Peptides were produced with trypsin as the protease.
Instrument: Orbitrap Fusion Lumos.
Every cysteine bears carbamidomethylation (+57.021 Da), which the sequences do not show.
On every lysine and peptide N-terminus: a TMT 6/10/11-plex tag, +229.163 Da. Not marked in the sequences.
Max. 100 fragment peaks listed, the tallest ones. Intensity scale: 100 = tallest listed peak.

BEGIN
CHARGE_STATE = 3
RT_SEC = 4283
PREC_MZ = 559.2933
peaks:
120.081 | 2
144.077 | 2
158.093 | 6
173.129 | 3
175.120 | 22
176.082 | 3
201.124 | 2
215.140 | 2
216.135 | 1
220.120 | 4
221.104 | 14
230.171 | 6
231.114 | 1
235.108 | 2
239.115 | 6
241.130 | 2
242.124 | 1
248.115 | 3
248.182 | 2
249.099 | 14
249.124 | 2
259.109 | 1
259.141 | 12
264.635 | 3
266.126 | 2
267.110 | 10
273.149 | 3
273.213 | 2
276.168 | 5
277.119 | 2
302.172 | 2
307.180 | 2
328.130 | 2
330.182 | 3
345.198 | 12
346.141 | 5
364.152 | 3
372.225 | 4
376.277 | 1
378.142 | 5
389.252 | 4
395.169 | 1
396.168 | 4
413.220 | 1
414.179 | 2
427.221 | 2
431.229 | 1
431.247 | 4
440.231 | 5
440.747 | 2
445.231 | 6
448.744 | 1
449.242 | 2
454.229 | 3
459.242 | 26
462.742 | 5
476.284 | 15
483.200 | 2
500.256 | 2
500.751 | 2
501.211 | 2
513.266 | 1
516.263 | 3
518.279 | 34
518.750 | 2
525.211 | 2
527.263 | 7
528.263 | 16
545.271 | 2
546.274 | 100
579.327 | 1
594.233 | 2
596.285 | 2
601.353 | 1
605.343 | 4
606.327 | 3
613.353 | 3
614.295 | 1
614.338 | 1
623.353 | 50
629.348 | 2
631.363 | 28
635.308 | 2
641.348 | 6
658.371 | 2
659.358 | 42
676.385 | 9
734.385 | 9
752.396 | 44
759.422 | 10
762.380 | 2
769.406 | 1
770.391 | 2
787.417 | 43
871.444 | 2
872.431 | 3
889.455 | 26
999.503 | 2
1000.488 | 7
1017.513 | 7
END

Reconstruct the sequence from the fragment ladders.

The precursor is at m/z 559.2933, its charge is 3+, and its neutral mass is 1674.858 Da.

y series, C-terminal residue first, counted from water plus a proton (19.018):
y1 175.120: +156.102 = R
y2 276.168: +101.048 = T
y3 389.252: +113.084 = L/I
y4 476.284: +87.032 = S
y5 623.353: +147.069 = F
y6 752.396: +129.043 = E
y7 889.455: +137.059 = H
y8 1017.513: +128.058 = Q
End of the y ladder to MH+: 658.35 = a gap, left open

b-ion series, N-terminus onward, starting at 1.007 (a proton):
b1 345.198: +344.191 = D with the terminal +229.16
b2 459.242: +114.044 = N
b3 546.274: +87.032 = S
b4 659.358: +113.084 = L/I
b5 787.417: +128.059 = Q

The peptide in the match is DNSIQHEFSLTR, at 1674.853 Da by calculation. The masses do not tell L from I, so that choice is not read from the ladders.

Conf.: 99%
Peak annotations:
ion	m/z
F immonium	120.081
y1-NH3	158.093
internal-SI-CO	173.129
y1	175.120
internal-SI	201.124
internal-LT	215.140
intact tag	230.171
internal-FS	235.108
internal-HE-CO	239.115
internal-HE-H2O	249.099
internal-EF-CO	249.124
internal-EF-H2O	259.109
y2-NH3	259.141
internal-QH	266.126
internal-HE	267.110
y2	276.168
internal-EF	277.119
internal-SLT	302.172
b1	345.198
internal-EFS-H2O	346.141
internal-EFS	364.152
y3-NH3	372.225
y3	389.252
internal-QHE	395.169
internal-HEF-H2O	396.168
internal-HEF	414.179
a2	431.247
y7^2	445.231
internal-FSLT	449.242
b6-NH3^2	454.229
b2	459.242
b6^2	462.742
y4	476.284
y8-H2O^2	500.256
y8-NH3^2	500.751
internal-HEFS	501.211
a3	518.279
b7-NH3^2	518.750
b7^2	527.263
b3-H2O	528.263
b3	546.274
y5-H2O	605.343
y5-NH3	606.327
y5	623.353
a4	631.363
b9-H2O^2	635.308
b4-H2O	641.348
b4	659.358
y6-H2O	734.385
y6	752.396
a5	759.422
b5-H2O	769.406
b5-NH3	770.391
b5	787.417
y7-H2O	871.444
y7-NH3	872.431
y7	889.455
y8-H2O	999.503
y8-NH3	1000.488
y8	1017.513